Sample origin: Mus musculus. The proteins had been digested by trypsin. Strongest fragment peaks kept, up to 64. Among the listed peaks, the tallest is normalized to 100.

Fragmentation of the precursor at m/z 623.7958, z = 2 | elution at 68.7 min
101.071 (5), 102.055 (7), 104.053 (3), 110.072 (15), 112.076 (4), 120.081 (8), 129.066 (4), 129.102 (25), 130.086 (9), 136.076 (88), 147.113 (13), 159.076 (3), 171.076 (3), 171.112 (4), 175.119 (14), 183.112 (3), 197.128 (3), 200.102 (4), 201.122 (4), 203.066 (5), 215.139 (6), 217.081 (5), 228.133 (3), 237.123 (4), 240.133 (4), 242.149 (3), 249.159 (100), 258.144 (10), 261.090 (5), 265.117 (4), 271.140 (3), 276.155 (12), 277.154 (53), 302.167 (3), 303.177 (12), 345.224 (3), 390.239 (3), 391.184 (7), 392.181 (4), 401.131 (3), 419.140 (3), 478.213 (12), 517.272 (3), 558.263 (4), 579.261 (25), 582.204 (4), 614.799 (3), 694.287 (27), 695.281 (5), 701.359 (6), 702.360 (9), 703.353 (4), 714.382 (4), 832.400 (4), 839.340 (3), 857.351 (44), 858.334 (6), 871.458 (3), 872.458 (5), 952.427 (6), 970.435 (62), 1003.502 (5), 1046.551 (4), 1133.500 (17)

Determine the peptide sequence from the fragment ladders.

The precursor has m/z 623.7958 and charge 2+, which gives a neutral mass of 1245.577 Da.

Reading from the C-terminal end, the y series starts at water plus a proton (19.018):
y1 147.113: +128.095 = K
y2 276.155: +129.042 = E
y3 391.184: +115.029 = D
y4 478.213: +87.029 = S
y5 579.261: +101.048 = T
y6 694.287: +115.026 = D
y7 857.351: +163.064 = Y
y8 970.435: +113.084 = L/I
y9 1133.500: +163.065 = Y
Last y ion to MH+: 113.08 = L/I

b ions, from the N-terminus, starting at a proton (1.007):
b2 277.154: +276.147 = a gap that fits L/I + Y (order open)
b3 390.239: +113.085 = L/I

Peptide: IYLYDTSDEK | calculated mass: 1245.576 Da. These steps cannot tell L from I.

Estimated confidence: 0.99
Fragment ions: 102.055 is imm(E), 129.102 is y1-18, 130.086 is y1-17, 136.076 is imm(Y), 147.113 is y1, 203.066 is int. SD, 217.081 is int. DT, 249.159 is a2, 258.144 is y2-18, 276.155 is y2, 277.154 is b2, 390.239 is b3, 391.184 is y3, 392.181 is int. LYD, 419.140 is int. DTSD, 478.213 is y4, 579.261 is y5, 694.287 is y6, 839.340 is y7-18, 857.351 is y7, 952.427 is y8-18, 970.435 is y8, 1133.500 is y9